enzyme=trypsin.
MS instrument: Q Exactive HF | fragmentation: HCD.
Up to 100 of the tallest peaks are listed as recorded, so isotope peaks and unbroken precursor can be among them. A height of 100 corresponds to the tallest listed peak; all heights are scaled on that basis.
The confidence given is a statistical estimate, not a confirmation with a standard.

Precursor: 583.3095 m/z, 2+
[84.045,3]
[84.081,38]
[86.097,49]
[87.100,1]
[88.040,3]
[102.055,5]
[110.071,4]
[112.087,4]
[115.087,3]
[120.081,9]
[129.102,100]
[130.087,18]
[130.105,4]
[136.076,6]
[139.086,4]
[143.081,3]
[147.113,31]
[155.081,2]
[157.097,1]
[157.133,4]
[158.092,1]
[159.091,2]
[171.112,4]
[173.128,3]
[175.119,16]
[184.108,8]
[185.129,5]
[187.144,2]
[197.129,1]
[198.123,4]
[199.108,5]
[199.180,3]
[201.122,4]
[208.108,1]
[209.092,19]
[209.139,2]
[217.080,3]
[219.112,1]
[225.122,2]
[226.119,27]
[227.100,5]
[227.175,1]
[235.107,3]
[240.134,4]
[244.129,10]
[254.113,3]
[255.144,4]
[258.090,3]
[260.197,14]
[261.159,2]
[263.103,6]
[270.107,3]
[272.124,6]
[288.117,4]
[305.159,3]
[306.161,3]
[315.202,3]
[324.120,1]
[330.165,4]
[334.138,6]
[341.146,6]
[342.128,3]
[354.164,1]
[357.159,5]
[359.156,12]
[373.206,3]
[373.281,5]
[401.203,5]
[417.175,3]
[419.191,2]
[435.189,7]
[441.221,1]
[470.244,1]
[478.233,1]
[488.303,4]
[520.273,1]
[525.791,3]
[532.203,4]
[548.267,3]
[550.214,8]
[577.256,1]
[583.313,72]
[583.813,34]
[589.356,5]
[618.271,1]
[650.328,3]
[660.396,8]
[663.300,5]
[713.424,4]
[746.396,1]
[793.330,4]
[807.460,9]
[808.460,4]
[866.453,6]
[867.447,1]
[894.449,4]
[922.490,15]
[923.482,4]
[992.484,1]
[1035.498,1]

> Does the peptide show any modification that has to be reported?
No reportable modification.

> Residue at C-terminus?
Lysine, symbol K.

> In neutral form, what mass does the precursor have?
A neutral mass of 1164.604 Da follows from (m/z − 1.00728) × 2.

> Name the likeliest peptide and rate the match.
DKDFATDIIK [confident]

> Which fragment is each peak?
{"147.113": "y(1)+", "260.197": "y(2)+", "373.281": "y(3)+", "488.303": "y(4)+", "589.356": "y(5)+", "660.396": "y(6)+", "807.460": "y(7)+", "922.490": "y(8)+", "525.791": "y(9)++", "244.129": "b(2)+", "359.156": "b(3)+", "577.256": "b(5)+", "793.330": "b(7)+", "129.102": "y(1)-H2O+", "130.087": "y(1)-NH3+", "226.119": "b(2)-H2O+", "227.100": "b(2)-NH3+", "341.146": "b(3)-H2O+", "342.128": "b(3)-NH3+", "88.040": "a(1)+", "270.107": "int ATD-H2O", "288.117": "int ATD", "330.165": "int TDI", "334.138": "int DFA", "401.203": "int ATDI", "435.189": "int DFAT", "84.081": "imm(K-NH3)", "86.097": "imm(L/I)", "120.081": "imm(F)", "87.100": "imm(L/I) M+1", "130.105": "y(1)-H2O+ M+1", "808.460": "y(7)+ M+1"}

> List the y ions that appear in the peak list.
y1, y2, y3, y4, y5, y6, y7, y8 and y9.

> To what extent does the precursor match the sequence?
The mass error is +1.5 ppm, as the calculated m/z is 583.3086.

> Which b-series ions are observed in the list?
b2, b3, b5 and b7.

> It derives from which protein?
inorganic diphosphatase (PPA1, A0ABI7YW96), residues 212 to 221.